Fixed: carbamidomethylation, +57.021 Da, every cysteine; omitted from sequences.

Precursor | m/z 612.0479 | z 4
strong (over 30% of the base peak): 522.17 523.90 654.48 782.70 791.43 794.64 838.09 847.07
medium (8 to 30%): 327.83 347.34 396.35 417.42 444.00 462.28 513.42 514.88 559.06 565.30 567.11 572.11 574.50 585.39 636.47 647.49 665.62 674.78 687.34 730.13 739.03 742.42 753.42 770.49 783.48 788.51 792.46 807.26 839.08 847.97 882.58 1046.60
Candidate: RPQANSVESEQKEEWGKDTAR
Match probability: 0.99
Modified residues: none; Error: -2.3 ppm; Bonds covered: 10 of 20; Source protein: Serine/threonine-protein kinase MARK1 (Mark1, Q8VHJ5); Residues: 439-459; Protein's organism: Mus musculus; Neutral mass: 2444.162 Da
Fragment annotation: b6^2+ = 327.83; y3 = 347.34; y7^2+ = 417.42; y4 = 462.28; y13^3+ = 522.17; y14^3+ = 565.30; y6 = 647.49; b6 = 654.48; y11^2+ = 674.78; y12^2+ = 739.03; b13^2+ = 742.42; b7 = 753.42; y13^2+ = 782.70; b14^2+ = 807.26; y14-H2O^2+ = 838.09; y14^2+ = 847.07; b8 = 882.58

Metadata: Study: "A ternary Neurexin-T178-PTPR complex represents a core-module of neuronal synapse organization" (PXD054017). The study covers Mus musculus and Rattus norvegicus. Multi-epitope affinity purifications with many antibodies against synaptic proteins, using solubilized mouse brain membranes, were analysed by label-free MS to map trans-synaptic protein networks; IgG and target-knockout APs serve as negative controls. Knockdown of the tetraspanin T178B in cultured neurons tested its role in the Neurexin-T178-PTPR core module. Sample conditions: material: brain membrane fraction; treatment: affinity purification with anti-NRX1A; method: Orbitrap Elite, CID top10. Digestion: trypsin. Acquired with CID fragmentation. The fragment scans are low resolution (about ±0.5 m/z).